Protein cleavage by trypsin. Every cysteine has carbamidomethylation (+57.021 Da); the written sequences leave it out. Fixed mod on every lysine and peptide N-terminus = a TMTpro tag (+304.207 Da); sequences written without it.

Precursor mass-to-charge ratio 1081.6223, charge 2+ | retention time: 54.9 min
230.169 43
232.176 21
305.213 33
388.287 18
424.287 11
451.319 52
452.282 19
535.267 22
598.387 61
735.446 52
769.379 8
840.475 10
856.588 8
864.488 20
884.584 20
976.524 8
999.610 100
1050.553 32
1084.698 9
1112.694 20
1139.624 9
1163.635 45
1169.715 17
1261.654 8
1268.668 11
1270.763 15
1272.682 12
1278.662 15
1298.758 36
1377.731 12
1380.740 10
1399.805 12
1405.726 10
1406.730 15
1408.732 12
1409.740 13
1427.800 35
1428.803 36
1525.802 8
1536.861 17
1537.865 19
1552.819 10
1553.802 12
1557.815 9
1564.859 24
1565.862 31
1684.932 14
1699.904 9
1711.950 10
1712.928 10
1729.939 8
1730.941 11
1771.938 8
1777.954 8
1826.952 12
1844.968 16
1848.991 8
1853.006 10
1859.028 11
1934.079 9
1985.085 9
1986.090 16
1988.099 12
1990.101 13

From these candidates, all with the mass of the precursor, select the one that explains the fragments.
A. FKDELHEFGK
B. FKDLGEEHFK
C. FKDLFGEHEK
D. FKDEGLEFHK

B, that is, FKDLGEEHFK.

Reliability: confident
Fragment matches:
999.610,b3
598.387,y2
451.319,y1
735.446,y3
1163.635,y7
1298.758,b6
1428.803,b7 13C
1427.800,b7
305.213,intact tag
1050.553,y6
1565.862,b8 13C
1564.859,b8
884.584,b2
1112.694,b4
864.488,y4
1537.865,a8 13C
452.282,b1
1169.715,b5
1536.861,a8
1278.662,y8
1270.763,a6
1399.805,a7
424.287,a1
1084.698,a4
856.588,a2